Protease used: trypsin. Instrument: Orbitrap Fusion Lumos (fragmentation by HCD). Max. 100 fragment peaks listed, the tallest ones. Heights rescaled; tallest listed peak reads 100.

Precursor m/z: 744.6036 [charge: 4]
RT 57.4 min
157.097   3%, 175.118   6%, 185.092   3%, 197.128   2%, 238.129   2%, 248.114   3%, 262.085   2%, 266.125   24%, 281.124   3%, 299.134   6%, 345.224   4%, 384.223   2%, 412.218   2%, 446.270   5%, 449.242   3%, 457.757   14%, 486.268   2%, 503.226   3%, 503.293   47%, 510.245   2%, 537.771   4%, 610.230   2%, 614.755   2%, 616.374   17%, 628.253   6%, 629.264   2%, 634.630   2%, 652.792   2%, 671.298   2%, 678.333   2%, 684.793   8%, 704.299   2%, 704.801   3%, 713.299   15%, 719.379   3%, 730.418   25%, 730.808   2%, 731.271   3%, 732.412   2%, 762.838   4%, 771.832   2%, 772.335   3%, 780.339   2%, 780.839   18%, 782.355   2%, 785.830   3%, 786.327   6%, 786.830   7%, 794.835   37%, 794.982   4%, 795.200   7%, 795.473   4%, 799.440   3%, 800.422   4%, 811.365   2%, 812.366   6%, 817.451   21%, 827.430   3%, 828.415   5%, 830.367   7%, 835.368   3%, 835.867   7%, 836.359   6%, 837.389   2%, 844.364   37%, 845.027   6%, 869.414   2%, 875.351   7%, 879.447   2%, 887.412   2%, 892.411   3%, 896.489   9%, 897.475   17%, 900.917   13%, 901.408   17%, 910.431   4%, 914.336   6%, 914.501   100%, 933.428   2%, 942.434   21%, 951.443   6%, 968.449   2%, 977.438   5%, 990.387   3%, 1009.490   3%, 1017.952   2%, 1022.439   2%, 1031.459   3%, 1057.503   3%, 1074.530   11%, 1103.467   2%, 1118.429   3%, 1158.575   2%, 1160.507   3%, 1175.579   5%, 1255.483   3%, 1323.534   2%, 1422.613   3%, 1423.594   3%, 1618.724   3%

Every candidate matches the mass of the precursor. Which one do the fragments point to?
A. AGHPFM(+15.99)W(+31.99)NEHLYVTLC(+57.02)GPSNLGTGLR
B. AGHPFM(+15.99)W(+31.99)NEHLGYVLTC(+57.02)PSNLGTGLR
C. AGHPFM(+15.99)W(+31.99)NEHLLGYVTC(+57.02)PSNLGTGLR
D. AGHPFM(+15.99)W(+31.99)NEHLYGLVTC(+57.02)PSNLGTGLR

B
The counts of b and y ions that match are 18 for A, 26 for B, 23 for C and 24 for D.

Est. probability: 0.90
Ion assignments: internal PS-CO 157.10; y1 175.12; internal PS 185.09; a3 238.13; b3-H2O 248.11; internal TC(+57.02) 262.09; b3 266.13; internal PSN-H2O 281.12; internal PSN 299.13; y3 345.22; internal PSNL 412.22; y4 446.27; y9-NH3 2+ 449.24; y9 2+ 457.76; y5-NH3 486.27; y5 503.29; b5 510.25; y10 2+ 537.77; internal PFM(+15.99)W(+31.99) 610.23; y6 616.37; b10 2+ 628.25; b16 3+ 634.63; b11 2+ 684.79; b12-H2O 2+ 704.30; b12-NH3 2+ 704.80; b12 2+ 713.30; y7 730.42; b13-H2O 2+ 785.83; b13-NH3 2+ 786.33; b13-NH3 2+ isotope 786.83; b13 2+ 794.84; y8-H2O 799.44; y8-NH3 800.42; y8 817.45; b14-H2O 2+ 835.37; b14-NH3 2+ 835.87; b14 2+ 844.36; b7 875.35; b15-NH3 2+ 892.41; y9-H2O 896.49; y9-NH3 897.48; b15 2+ 900.92; y9 914.50; b16-H2O 2+ 942.43; b16 2+ 951.44; b17-H2O 2+ 1022.44; b17 2+ 1031.46; y10-NH3 1057.50; y10 1074.53; b9 1118.43; y11-NH3 1158.58; y11 1175.58; b10 1255.48